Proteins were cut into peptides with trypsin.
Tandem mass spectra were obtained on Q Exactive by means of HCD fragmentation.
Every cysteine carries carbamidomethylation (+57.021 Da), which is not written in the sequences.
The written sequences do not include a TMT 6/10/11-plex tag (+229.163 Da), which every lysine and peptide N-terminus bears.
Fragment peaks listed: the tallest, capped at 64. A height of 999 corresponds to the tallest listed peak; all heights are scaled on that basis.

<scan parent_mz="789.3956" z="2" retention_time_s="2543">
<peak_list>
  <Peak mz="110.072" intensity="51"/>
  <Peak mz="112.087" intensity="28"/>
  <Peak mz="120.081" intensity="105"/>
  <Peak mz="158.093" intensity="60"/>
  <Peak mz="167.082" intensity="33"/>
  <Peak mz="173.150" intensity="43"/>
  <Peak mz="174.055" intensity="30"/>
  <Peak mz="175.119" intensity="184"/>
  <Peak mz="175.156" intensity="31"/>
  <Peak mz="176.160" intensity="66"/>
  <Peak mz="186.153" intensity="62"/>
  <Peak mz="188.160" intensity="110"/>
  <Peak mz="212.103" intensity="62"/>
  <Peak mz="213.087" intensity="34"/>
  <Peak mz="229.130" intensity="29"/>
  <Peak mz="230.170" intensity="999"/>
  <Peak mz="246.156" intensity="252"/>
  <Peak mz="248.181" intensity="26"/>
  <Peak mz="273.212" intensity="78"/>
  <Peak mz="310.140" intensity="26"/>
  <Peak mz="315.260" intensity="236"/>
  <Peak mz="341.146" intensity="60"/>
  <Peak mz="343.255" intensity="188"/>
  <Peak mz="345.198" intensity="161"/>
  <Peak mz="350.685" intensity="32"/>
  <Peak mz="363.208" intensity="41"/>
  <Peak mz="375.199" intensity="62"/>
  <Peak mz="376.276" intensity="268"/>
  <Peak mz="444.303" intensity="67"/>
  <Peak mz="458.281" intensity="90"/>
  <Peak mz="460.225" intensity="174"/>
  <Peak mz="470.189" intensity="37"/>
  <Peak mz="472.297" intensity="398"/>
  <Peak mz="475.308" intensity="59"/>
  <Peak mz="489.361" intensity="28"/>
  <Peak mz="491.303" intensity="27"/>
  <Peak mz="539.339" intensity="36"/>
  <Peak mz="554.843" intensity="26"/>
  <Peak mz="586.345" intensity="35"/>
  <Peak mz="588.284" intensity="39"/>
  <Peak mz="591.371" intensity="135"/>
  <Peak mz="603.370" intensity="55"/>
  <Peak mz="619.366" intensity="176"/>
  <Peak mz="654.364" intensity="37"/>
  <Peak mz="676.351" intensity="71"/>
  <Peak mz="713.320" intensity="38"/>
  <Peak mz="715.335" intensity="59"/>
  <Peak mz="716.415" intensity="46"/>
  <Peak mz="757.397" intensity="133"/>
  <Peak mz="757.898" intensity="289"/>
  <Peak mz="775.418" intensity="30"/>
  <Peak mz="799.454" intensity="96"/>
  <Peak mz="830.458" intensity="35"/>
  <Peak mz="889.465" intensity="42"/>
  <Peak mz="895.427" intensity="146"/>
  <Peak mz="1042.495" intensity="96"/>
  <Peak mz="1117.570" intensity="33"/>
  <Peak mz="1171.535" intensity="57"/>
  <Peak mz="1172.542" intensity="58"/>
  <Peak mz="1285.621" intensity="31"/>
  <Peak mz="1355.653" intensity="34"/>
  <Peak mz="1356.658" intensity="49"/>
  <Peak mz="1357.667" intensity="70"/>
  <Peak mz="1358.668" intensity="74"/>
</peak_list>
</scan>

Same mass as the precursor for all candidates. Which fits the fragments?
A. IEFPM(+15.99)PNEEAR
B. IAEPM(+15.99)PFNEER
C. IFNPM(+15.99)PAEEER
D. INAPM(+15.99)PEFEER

Chosen: A (IEFPM(+15.99)PNEEAR). The counts of b and y ions that match are 8 for A, 2 for B, 2 for C and 2 for D.

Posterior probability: 99%
Peak labels:
* 175.119 = y1
* 246.156 = y2
* 375.199 = y3
* 715.335 = y6
* 343.255 = b1
* 472.297 = b2
* 619.366 = b3
* 716.415 = b4
* 158.093 = y1-NH3
* 229.130 = y2-NH3
* 895.427 = y8-CH4SO
* 1042.495 = y9-CH4SO
* 1171.535 = y10-CH4SO
* 799.454 = b5-CH4SO
* 315.260 = a1
* 444.303 = a2
* 591.371 = a3
* 757.397 = parent-CH4SO++
* 341.146 = internal-PNE
* 470.189 = internal-PNEE
* 112.087 = immonium R-NH3
* 120.081 = immonium F
* 230.170 = whole tag
* 1172.542 = y10-CH4SO isotope